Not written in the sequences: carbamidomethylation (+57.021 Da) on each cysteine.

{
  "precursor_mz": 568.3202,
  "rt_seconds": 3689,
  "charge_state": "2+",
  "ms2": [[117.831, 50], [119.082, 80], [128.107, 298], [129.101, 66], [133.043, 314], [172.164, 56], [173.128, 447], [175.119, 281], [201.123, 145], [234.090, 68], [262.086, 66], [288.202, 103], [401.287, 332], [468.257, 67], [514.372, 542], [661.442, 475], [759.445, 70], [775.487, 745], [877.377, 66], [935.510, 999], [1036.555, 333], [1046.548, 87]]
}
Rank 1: VTCNFIILR
Estimated confidence: 99%
Modified residues: only the fixed ones
Bond coverage: 8 of 8
Protein: Fanconi anemia group G protein (FANCG, O15287)
Position in protein: 73-81
Measured neutral mass: 1134.626 Da
Order not shown by the fragments: none
Assignments:
| m/z | ion |
|---|---|
| 175.119 | y1 |
| 288.202 | y2 |
| 401.287 | y3 |
| 514.372 | y4 |
| 661.442 | y5 |
| 775.487 | y6 |
| 935.510 | y7 |
| 468.257 | y7^2 |
| 1036.555 | y8 |
| 201.123 | b2 |
| 173.128 | a2 |
| 234.090 | int TC-CO |
| 262.086 | int TC |
| 133.043 | immonium C(cam) |

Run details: Taxonomy: Homo sapiens. Sample details: strain: SUP-B15; material: cells; extract: HLA class I bound peptides (immunoprecipitation); method: Q Exactive. Fragmentation used: HCD.